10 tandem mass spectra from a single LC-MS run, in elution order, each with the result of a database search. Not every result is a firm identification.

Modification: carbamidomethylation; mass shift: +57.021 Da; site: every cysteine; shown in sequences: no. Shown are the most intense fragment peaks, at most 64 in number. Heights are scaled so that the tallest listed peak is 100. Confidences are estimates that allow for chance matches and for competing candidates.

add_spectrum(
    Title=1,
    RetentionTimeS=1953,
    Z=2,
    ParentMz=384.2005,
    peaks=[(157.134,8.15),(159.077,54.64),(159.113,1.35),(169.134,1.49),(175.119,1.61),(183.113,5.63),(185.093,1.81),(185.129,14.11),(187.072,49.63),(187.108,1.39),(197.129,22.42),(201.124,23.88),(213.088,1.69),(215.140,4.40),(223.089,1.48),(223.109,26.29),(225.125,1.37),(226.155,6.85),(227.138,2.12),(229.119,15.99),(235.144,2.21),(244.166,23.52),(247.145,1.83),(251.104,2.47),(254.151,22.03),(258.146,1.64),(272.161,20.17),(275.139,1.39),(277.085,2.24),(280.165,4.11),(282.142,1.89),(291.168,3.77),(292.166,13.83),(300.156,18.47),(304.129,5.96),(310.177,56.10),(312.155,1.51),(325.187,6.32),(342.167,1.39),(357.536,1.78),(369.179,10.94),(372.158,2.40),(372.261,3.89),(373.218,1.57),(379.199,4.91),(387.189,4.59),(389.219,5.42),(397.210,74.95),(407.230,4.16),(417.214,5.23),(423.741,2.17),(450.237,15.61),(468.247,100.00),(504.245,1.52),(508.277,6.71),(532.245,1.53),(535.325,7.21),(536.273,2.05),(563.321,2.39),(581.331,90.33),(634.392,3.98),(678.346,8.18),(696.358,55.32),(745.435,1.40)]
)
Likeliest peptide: ADLASYK, probability 99%
Mods: none
Formula: C34H54N8O12
Intensity explained: 78%
Measured neutral mass: 766.386 Da
Marked peaks: 157.134 (internal LA-CO); 159.077 (a2); 185.129 (internal LA); 187.072 (b2); 201.124 (internal DL-CO); 223.109 (internal SY-CO); 229.119 (internal DL); 251.104 (internal SY); 272.161 (a3); 282.142 (b3-H2O); 291.168 (y5^2); 292.166 (y2-H2O); 300.156 (b3); 310.177 (y2); 379.199 (y3-H2O); 387.189 (internal DLAS); 397.210 (y3); 450.237 (y4-H2O); 468.247 (y4); 563.321 (y5-H2O); 581.331 (y5); 678.346 (y6-H2O); 696.358 (y6)

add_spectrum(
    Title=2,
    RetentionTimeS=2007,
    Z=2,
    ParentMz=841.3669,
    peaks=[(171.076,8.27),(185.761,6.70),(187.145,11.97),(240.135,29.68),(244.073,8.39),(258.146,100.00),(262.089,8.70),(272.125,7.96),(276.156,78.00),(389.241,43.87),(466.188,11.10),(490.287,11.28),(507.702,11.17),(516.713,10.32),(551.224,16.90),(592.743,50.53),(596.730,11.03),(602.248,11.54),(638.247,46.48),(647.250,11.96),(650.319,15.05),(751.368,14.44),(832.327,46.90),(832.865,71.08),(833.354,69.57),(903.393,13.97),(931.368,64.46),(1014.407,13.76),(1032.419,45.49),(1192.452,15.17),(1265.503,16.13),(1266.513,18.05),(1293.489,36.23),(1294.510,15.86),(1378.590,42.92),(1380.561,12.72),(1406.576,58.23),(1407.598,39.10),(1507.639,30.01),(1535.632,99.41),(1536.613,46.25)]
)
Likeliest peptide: CGNNDRDVTCTLEK, probability 90%
Mods: only the fixed ones
Formula: C64H108N22O27S2
Intensity explained: 66%
Measured neutral mass: 1680.719 Da
Marked peaks: 258.146 (y2-H2O); 276.156 (y2); 389.241 (y3); 466.188 (b8^2); 490.287 (y4); 507.702 (b9-H2O^2); 516.713 (b9^2); 596.730 (b10^2); 638.247 (b11-H2O^2); 647.250 (b11^2); 650.319 (y5); 751.368 (y6); 832.865 (precursor-NH3^2); 931.368 (b8); 1014.407 (b9-H2O); 1032.419 (b9); 1192.452 (b10); 1265.503 (a11); 1266.513 (a11 iso1); 1293.489 (b11); 1378.590 (a12); 1406.576 (b12); 1535.632 (b13)

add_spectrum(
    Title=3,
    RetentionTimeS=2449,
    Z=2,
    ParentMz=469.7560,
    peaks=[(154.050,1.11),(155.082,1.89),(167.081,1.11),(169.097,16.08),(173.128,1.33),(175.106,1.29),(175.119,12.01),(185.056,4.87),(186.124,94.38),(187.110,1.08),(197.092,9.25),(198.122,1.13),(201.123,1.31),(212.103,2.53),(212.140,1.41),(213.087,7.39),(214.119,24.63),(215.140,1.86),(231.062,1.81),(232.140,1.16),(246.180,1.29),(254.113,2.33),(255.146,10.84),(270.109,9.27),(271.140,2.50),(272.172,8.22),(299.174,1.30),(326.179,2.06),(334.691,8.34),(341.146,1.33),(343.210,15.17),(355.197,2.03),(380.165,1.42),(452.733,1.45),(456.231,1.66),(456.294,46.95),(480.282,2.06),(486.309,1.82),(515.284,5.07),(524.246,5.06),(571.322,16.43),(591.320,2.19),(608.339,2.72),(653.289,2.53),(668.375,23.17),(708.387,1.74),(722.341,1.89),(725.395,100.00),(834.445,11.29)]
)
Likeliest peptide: NVGPDIAPR, probability 99%
Mods: none
Formula: C40H67N13O13
Intensity explained: 86%
Measured neutral mass: 937.497 Da
Marked peaks: 155.082 (internal GP); 169.097 (internal AP); 175.119 (y1); 186.124 (a2); 197.092 (b2-NH3); 213.087 (internal PD); 214.119 (b2); 254.113 (b3-NH3); 255.146 (y2-NH3); 270.109 (internal GPD); 271.140 (b3); 272.172 (y2); 326.179 (y3-NH3); 334.691 (y6^2); 343.210 (y3); 456.294 (y4); 571.322 (y5); 668.375 (y6); 725.395 (y7)

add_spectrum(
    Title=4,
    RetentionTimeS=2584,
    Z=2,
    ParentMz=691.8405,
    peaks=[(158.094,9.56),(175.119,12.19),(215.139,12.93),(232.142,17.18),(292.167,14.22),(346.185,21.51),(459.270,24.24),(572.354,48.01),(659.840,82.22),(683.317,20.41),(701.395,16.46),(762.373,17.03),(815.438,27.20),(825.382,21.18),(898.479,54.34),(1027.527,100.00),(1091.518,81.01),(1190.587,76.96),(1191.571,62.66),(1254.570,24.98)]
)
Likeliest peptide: KYEM(+15.99)NELLNGR, probability 99%
Mods: oxidation on M4
Formula: C58H95N17O20S
Intensity explained: 82%
Measured neutral mass: 1381.666 Da
Marked peaks: 158.094 (y1-NH3); 175.119 (y1); 232.142 (y2); 292.167 (b2); 346.185 (y3); 459.270 (y4); 572.354 (y5); 659.840 (precursor-CH4SO^2); 701.395 (y6); 815.438 (y7); 898.479 (y8-CH4SO); 1027.527 (y9-CH4SO); 1091.518 (y9); 1190.587 (y10-CH4SO); 1254.570 (y10)

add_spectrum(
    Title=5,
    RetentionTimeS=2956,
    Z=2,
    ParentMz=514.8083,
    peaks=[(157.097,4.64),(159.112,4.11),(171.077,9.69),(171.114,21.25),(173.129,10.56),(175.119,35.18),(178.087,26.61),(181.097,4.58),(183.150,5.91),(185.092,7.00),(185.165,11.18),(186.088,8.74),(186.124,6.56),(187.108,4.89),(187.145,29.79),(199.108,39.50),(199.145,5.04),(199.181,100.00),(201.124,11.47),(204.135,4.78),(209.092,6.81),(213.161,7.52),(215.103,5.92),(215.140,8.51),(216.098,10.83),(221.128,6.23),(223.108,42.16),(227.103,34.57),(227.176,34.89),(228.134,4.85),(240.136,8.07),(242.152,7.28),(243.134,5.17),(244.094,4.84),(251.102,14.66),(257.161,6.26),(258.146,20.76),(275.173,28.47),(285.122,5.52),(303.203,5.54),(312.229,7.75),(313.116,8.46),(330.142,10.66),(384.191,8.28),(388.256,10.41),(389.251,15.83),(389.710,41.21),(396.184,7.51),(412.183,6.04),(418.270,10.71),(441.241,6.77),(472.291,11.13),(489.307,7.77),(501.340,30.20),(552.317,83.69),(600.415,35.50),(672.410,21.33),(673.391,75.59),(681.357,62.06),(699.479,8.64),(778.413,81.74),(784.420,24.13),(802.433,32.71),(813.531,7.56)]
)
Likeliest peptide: SGANVVLIQK, probability 90%
Mods: none
Formula: C45H81N13O14
Intensity explained: 15%
Measured neutral mass: 1027.602 Da
Marked peaks: 216.098 (b3); 257.161 (y2-H2O); 258.146 (y2-NH3); 275.173 (y2); 313.116 (b4-NH3); 330.142 (b4); 388.256 (y3); 412.183 (b5-NH3); 501.340 (y4); 600.415 (y5); 699.479 (y6); 813.531 (y7)

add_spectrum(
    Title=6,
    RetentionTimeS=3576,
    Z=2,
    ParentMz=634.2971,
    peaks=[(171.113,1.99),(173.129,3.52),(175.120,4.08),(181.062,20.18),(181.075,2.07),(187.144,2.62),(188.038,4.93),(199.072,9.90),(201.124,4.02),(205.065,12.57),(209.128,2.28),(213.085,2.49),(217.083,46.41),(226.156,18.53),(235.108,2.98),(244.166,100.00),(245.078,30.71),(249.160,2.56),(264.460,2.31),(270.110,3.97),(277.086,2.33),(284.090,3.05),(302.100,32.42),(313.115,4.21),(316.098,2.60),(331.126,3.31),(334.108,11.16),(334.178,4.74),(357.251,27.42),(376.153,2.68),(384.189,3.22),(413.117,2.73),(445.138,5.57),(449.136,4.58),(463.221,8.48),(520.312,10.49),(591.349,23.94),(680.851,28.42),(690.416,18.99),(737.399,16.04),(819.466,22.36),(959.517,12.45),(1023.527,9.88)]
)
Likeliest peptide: DEGM(+15.99)EVAYLPK, probability 99%
Mods: oxidation on M4
Formula: C55H86N12O20S
Intensity explained: 76%
Measured neutral mass: 1266.580 Da
Marked peaks: 171.113 (internal VA); 205.065 (internal GM(+15.99)); 217.083 (a2); 226.156 (y2-H2O); 235.108 (internal AY); 244.166 (y2); 245.078 (b2); 277.086 (internal M(+15.99)E); 284.090 (b3-H2O); 302.100 (b3); 316.098 (internal EGM(+15.99)-H2O); 334.108 (internal EGM(+15.99)); 334.178 (internal VAY); 357.251 (y3); 376.153 (internal M(+15.99)EV); 449.136 (b4); 463.221 (internal EVAY); 520.312 (y4); 591.349 (y5); 690.416 (y6); 819.466 (y7); 959.517 (y9-CH4SO); 1023.527 (y9)

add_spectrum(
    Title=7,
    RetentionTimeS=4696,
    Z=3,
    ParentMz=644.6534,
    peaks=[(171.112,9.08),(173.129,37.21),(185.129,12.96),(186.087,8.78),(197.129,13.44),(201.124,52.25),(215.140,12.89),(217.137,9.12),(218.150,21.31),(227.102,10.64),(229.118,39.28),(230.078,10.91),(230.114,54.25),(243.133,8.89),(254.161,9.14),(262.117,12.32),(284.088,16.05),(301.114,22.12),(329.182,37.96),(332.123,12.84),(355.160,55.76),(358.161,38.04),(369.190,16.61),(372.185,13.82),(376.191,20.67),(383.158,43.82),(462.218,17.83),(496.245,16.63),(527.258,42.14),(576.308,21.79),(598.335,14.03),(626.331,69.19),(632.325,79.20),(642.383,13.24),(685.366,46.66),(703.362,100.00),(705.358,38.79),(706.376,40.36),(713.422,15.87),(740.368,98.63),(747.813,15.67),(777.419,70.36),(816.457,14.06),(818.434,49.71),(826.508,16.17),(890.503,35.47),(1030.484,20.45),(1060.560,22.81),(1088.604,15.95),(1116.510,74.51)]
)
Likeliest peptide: RPDTGVNFNDIAGIDEAK, probability 99%
Mods: none
Formula: C82H130N24O30
Intensity explained: 50%
Measured neutral mass: 1930.938 Da
Marked peaks: 171.112 (internal GI); 185.129 (internal IA); 201.124 (y2-NH3); 218.150 (y2); 229.118 (internal DI); 230.078 (internal ND); 254.161 (b2); 262.117 (internal NF); 329.182 (y3-H2O); 358.161 (internal IDE); 369.190 (b3); 372.185 (internal TGVN); 462.218 (y4); 527.258 (b5); 598.335 (a6); 626.331 (b6); 632.325 (y6); 703.362 (y7); 740.368 (b7); 1116.510 (b10)

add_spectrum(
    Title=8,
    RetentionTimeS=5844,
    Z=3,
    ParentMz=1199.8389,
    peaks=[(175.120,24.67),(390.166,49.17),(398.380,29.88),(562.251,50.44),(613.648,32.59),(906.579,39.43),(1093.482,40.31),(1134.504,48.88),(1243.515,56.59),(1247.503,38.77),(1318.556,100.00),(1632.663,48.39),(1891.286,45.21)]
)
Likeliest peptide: TAFSDTMSCLEPEYVAYGQEADENQAQEEER, probability 60%
Measured neutral mass: 3596.495 Da
Marked peaks: 175.120 (y1); 390.166 (internal PEY); 562.251 (y4); 1243.515 (b11); 1247.503 (y10); 1318.556 (y11); 1632.663 (b14)

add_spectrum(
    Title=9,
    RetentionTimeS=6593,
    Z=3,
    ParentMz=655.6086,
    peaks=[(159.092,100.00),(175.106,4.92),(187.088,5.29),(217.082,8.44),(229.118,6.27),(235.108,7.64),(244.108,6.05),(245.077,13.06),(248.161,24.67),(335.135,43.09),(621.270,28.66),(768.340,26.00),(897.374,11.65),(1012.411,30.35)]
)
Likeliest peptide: NGYIDFGWDEFDEETK, probability 90%
Mods: none
Formula: C89H117N19O32
Intensity explained: 94%
Measured neutral mass: 1963.804 Da
Marked peaks: 159.092 (imm(W)); 217.082 (internal DE-CO); 229.118 (internal ID); 244.108 (internal GW); 245.077 (internal DE); 248.161 (y2); 335.135 (b3); 621.270 (y5); 768.340 (y6); 897.374 (y7); 1012.411 (y8)

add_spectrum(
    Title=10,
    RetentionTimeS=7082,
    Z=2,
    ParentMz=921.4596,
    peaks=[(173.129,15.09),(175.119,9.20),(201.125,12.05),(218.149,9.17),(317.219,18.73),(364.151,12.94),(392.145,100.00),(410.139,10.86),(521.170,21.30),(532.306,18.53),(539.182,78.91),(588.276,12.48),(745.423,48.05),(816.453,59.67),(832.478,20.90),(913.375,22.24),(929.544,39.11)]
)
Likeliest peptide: (+42.01)-SDFM(+15.99)INFLAGGVSGAVAK, probability 90%
Mods: acetylation on the N-terminus and oxidation on M4
Formula: C82H128N20O26S
Intensity explained: 89%
Measured neutral mass: 1840.905 Da
Marked peaks: 201.125 (y2-NH3); 218.149 (y2); 317.219 (y3); 364.151 (a3); 392.145 (b3); 410.139 (internal DFM(+15.99)); 521.170 (b4-H2O); 532.306 (y6); 539.182 (b4); 745.423 (y9); 816.453 (y10); 913.375 (b7); 929.544 (y11)

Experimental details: The study asks how marine diatoms respond at the proteome level to scarce zinc and cobalt, and identifies two Zn/Co responsive proteins (ZCRP-A and ZCRP-B). In this dataset, Thalassiosira pseudonana cultures grown with added zinc (no cobalt) or with a range of added cobalt (no zinc) were analysed by label-free global proteomics. Recorded for this sample: organism: Thalassiosira pseudonana; strain: CCMP1335; material: whole cells; treatment: cobalt added (no zinc); time: log phase; medium: EDTA-buffered trace metal seawater medium. Protease: trypsin. Run on Q Exactive.